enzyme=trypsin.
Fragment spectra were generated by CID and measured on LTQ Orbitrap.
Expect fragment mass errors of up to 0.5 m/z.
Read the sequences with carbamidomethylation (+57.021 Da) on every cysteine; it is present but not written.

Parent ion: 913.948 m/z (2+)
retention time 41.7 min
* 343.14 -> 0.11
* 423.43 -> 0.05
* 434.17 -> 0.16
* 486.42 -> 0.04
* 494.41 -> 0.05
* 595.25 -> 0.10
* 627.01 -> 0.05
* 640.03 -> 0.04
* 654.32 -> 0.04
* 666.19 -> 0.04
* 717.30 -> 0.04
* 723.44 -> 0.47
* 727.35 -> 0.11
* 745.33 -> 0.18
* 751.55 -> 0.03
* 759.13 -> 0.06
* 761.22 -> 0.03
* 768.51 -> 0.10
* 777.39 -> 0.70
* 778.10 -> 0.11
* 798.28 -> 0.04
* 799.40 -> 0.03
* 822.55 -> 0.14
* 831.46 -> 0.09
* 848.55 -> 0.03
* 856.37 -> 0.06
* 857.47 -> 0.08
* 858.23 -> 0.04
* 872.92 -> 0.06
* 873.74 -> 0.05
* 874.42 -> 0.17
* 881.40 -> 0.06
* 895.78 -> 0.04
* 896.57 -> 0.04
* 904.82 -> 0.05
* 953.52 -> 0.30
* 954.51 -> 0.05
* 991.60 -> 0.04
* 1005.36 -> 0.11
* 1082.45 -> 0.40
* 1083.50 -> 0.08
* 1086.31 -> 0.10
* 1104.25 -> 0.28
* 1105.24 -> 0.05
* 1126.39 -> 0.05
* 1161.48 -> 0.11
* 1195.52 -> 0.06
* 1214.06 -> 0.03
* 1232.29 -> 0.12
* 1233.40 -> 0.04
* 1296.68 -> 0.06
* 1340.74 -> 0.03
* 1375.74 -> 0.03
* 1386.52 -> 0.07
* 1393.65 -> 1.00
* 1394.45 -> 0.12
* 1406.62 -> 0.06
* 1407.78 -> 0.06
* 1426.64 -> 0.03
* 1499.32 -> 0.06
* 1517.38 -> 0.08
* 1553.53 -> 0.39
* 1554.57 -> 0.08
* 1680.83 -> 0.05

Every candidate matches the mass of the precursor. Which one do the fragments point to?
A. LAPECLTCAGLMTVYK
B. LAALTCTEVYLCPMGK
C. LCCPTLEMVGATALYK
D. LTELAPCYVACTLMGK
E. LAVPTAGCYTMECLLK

Answer: C
Ion matches (b and y): 3 for A, 2 for B, 23 for C, 2 for D and 3 for E.

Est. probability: 99%
Annotation: 423.43: y3; 434.17: b3; 494.41: y4; 595.25: y5; 666.19: y6; 717.30: a6; 723.44: y7; 727.35: b6-18; 745.33: b6; 768.51: y14-18^2; 777.39: y14^2; 822.55: y8; 856.37: b7-18; 874.42: b7; 904.82: precursor-18^2; 953.52: y9; 954.51: y9 iso1; 1005.36: b8; 1082.45: y10; 1083.50: y10 iso1; 1086.31: b9-18; 1104.25: b9; 1105.24: b9 iso1; 1161.48: b10; 1195.52: y11; 1232.29: b11; 1233.40: b11 iso1; 1296.68: y12; 1375.74: y13-18; 1386.52: b13-18; 1393.65: y13; 1394.45: y13 iso1; 1517.38: b14; 1553.53: y14; 1554.57: y14 iso1; 1680.83: b15